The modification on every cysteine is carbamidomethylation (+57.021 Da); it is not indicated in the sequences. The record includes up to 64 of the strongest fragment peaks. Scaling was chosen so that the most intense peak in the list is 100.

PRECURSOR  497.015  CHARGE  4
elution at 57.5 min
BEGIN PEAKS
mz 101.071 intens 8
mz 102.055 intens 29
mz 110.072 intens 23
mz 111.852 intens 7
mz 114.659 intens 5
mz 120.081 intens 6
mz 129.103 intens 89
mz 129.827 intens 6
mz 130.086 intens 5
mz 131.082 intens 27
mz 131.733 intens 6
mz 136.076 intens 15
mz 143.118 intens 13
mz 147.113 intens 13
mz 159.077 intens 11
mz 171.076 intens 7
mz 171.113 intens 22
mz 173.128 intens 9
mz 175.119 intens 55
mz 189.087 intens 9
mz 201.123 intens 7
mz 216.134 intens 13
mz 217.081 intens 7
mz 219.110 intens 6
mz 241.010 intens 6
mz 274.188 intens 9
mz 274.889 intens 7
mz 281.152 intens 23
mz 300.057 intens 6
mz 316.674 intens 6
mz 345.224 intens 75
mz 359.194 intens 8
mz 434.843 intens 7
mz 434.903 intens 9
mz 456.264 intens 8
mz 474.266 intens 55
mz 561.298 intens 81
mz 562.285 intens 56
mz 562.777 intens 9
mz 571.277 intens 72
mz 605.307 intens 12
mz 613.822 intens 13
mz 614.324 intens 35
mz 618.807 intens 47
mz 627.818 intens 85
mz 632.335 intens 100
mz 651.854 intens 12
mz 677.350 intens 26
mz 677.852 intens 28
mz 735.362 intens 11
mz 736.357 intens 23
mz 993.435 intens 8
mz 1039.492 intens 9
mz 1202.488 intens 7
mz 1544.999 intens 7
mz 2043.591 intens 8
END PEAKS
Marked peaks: 175.119 [y1+ +R], 274.188 [y2+ +V], 345.224 [y3+ +A], 474.266 [y4+ +E], 561.298 [y5+ +S], 281.152 [y5++], 632.335 [y6+ +A], 316.674 [y6++], 651.854 [y12++], 216.134 [b2+ +SK], 571.277 [b10++], 627.818 [b11++ +L], 677.350 [b12++ +V], 614.324 [y6-H2O+], 618.807 [b11-H2O++], 131.082 [AS-CO internal], 143.118 [VA-CO internal], 159.077 [AS internal], 171.113 [VA internal], 173.128 [LS-CO internal], 189.087 [SE-CO internal], 201.123 [LS internal], 217.081 [SE internal], 102.055 [imm(E)], 110.072 [imm(H)], 677.852 [b12++ 13C]
Top hit: SKSKDHEELSLVASEAVR (0.99)
Modifications: none
Calculated mass: 1984.0225 Da
Protein: Carboxypeptidase B2 (Cpb2, Q9JHH6)
Taxon: Mus musculus
Precursor neutral mass: 1984.031 Da
Residues the ladder does not order: S1-K2, S3-H6, E7-S10

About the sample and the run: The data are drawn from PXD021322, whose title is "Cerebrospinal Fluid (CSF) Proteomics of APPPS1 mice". Organism: Mus musculus. The sample: material: cerebrospinal fluid; time: adult. The proteins were cleaved with trypsin. MS2 spectra: HCD, acquired on Q Exactive.